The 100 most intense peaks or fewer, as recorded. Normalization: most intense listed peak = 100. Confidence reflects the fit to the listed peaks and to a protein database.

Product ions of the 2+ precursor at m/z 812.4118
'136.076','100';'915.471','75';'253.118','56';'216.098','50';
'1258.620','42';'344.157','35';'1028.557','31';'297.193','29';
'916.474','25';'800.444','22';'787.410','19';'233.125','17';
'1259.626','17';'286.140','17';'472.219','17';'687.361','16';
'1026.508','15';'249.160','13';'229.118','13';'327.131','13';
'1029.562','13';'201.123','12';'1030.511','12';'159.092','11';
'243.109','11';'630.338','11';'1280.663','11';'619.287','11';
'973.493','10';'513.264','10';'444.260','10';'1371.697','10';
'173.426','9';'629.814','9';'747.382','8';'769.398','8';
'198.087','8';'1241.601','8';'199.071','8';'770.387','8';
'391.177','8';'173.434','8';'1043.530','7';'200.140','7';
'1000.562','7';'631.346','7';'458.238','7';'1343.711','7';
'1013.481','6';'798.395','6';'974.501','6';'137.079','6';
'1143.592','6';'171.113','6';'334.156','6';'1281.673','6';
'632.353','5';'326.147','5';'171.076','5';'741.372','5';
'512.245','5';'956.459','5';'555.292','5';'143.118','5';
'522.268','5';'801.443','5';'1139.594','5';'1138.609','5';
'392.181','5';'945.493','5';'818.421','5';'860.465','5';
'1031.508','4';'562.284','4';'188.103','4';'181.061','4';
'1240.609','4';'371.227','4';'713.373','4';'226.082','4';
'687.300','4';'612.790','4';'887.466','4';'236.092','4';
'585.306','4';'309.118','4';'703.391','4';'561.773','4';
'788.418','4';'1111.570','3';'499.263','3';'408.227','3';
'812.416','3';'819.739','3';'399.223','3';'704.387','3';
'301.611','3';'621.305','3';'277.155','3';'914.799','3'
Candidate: TNQPAKFWGIDLYA
P(correct): 99%
Mods: none | Theoretical neutral mass: 1622.8093 Da | Precursor mass error: -0.2 ppm | Intensity explained: 65% | Taxon: Beta vulgaris
Fragment ions: 136.076 [Imm-Y] | 253.118 [y2] | 216.098 [b2] | 1258.620 [b11] | 344.157 [b3] | 297.193 [internal PAK] | 787.410 [b7] | 1259.626 [b11 13C] | 286.140 [internal GID] | 472.219 [internal WGID] | 687.361 [internal PAKFWG] | 249.160 [internal LY-CO] | 229.118 [internal ID] | 327.131 [b3-NH3] | 201.123 [internal ID-CO] | 1030.511 [b9] | 159.092 [Imm-W] | 243.109 [internal NQ] | 630.338 [internal PAKFW] | 1280.663 [y11] | 973.493 [b8] | 444.260 [internal PAKF] | 1371.697 [b12] | 629.814 [b11^2] | 769.398 [b7-H2O] | 198.087 [b2-H2O] | 1241.601 [b11-NH3] | 199.071 [b2-NH3] | 770.387 [b7-NH3] | 391.177 [internal FWG] | 200.140 [internal AK] | 631.346 [internal PAKFW 13C] | 1343.711 [a12] | 1013.481 [b9-NH3] | 974.501 [b8 13C] | 137.079 [Imm-Y 13C] | 1143.592 [b10] | 171.113 [internal GI] | 334.156 [internal FW] | 1281.673 [y11 13C] | 632.353 [internal PAKFW 13C2] | 326.147 [b3-H2O] | 512.245 [b5] | 956.459 [b8-NH3] | 143.118 [internal GI-CO] | 392.181 [internal DLY] | 945.493 [a8] | 1031.508 [b9 13C] | 188.103 [a2] | 1240.609 [b11-H2O] | 788.418 [b7 13C] | 812.416 [precursor^2] | 399.223 [internal GIDL] | 621.305 [b11-NH3^2] | 277.155 [internal LY]

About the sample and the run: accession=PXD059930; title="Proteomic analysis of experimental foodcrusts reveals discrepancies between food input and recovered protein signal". Salmon, beef fat and beetroot were mixed in 20% steps (21 mixtures), cooked repeatedly in ceramic vessels and the charred foodcrust was sampled after the 1st, 5th and 9th cooking and after 52 days of burial. Proteomics tested how well the recovered proteins reflect the food input. This deposit holds a few food reference runs and a foodcrust run. Digestion protease: trypsin. Instrument used: Orbitrap Fusion. Fragmentation used: HCD.